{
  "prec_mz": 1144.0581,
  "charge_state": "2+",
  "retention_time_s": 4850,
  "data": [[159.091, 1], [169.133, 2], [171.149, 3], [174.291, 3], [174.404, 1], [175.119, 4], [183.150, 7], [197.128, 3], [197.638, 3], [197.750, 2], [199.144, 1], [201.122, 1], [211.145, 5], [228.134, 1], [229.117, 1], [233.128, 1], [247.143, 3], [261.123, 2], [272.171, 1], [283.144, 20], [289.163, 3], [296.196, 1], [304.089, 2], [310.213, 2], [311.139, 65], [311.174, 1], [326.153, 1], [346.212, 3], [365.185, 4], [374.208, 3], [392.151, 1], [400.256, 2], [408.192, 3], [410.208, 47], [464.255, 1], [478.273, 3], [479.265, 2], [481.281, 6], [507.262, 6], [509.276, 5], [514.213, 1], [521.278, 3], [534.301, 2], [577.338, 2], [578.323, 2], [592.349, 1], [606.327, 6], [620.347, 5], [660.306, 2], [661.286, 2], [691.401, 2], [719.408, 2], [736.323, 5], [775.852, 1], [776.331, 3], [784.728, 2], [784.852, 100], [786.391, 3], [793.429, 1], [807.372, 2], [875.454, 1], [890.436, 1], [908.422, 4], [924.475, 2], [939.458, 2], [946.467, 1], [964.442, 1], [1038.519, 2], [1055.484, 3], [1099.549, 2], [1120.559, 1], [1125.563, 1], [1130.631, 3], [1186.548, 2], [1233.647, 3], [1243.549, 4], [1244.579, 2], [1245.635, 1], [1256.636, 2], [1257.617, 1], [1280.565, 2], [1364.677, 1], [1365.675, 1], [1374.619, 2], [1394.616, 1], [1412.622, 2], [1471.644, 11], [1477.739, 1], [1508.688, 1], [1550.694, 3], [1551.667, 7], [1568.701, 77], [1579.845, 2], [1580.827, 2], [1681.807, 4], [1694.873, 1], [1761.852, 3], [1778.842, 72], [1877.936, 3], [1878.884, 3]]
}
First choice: YFVVPIPPMGMFTFNQENR, 0.99
Modified residues: none | Calculated mass: 2286.0966 Da | Precursor error: +2.2 ppm | Backbone bonds with an ion: 14 of 18 | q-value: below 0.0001 | Observed mass: 2286.102 Da
Interpreted peaks:
- 169.13: int. VP-CO
- 171.15: int. VV-CO
- 175.12: y1
- 183.15: int. PI-CO
- 197.13: int. VP
- 199.14: int. VV
- 211.15: int. PI
- 247.14: int. FV
- 283.14: a2
- 289.16: y2
- 296.20: int. VVP
- 310.21: int. VPI
- 311.14: b2
- 326.15: int. PPM
- 346.21: int. FVV
- 410.21: b3
- 481.28: a4
- 509.28: b4
- 514.21: int. PPMGM
- 606.33: b5
- 660.31: y5
- 661.29: int. PPMGMF
- 719.41: b6
- 736.32: y12^2
- 775.85: y13-H2O^2
- 776.33: y13-NH3^2
- 784.85: y13^2
- 807.37: y6
- 908.42: y7
- 939.46: y16^2
- 1055.48: y8
- 1186.55: y9
- 1243.55: y10
- 1471.64: y12
- 1550.69: y13-H2O
- 1551.67: y13-NH3
- 1568.70: y13
- 1778.84: y15

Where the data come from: The specimen is from Maribacter sp. MAR_2009_72. Recorded for this sample: strain: MAR_2009_72 (DSM 29384); material: cells; medium: HaHa_100V with 0.3 g/L casamino acids; treatment: galactose; dose: 2 g/L; time: harvest at OD600 0.25. Protein cleavage by trypsin. Acquisition details: instrument Q Exactive HF, fragmentation HCD.